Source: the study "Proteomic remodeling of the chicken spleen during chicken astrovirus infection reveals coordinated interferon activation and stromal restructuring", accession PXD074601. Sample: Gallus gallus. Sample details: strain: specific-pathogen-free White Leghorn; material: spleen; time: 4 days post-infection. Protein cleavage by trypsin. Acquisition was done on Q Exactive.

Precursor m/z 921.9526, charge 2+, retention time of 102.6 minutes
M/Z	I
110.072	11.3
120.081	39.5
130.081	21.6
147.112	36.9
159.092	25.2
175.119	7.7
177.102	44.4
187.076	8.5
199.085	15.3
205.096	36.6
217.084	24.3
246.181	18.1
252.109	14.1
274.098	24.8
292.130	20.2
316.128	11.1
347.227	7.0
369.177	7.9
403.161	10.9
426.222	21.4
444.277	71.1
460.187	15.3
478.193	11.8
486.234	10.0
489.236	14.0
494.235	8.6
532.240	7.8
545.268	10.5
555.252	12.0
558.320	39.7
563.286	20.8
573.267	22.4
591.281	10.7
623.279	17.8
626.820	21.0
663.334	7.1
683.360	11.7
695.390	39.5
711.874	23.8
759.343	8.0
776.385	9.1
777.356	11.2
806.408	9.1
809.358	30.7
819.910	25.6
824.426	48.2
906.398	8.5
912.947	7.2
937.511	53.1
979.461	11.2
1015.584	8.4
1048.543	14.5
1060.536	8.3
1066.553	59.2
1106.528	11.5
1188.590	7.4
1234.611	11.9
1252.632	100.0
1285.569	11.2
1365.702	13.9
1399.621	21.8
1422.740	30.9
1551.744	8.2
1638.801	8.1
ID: GFSEGLWEIEHNPTVK
Probability correct: 99%
Elemental formula: C84H123N21O26
Precursor error: -2.3 ppm
Bond coverage: 14 of 15
Protein match: Heparin binding growth factor (HDGF, A0A8V1AE27)
Location: 189-204
Precursor neutral mass: 1841.891 Da
Residues the ladder does not order: G1-F2
Peak labels: 1252.632 is y10, 444.277 is y4, 1066.553 is y9, 937.511 is y8, 824.426 is y7, 177.102 is a2, 558.320 is y5, 695.390 is y6, 120.081 is imm. F, 147.112 is y1, 205.096 is b2, 1422.740 is y12, 819.910 is y14(2+), 159.092 is imm. W, 217.084 is int SE, 711.874 is y12(2+), 573.267 is b6-H2O, 1399.621 is b12, 626.820 is y10(2+), 563.286 is a6, 292.130 is b3, 246.181 is y2, 460.187 is b5-H2O, 1048.543 is y9-H2O, 252.109 is int HN, 1365.702 is y11, 1234.611 is y10-H2O, 478.193 is b5, 683.360 is y11(2+), 110.072 is imm. H, 1285.569 is b11, 777.356 is b7, 316.128 is int WE, 403.161 is b4-H2O, 591.281 is b6, 486.234 is int EGLW, 776.385 is y13(2+), 806.408 is y7-H2O, 494.235 is int IEHN, 906.398 is b8, 1638.801 is y14, 759.343 is b7-H2O, 912.947 is precursor-H2O(2+), 347.227 is y3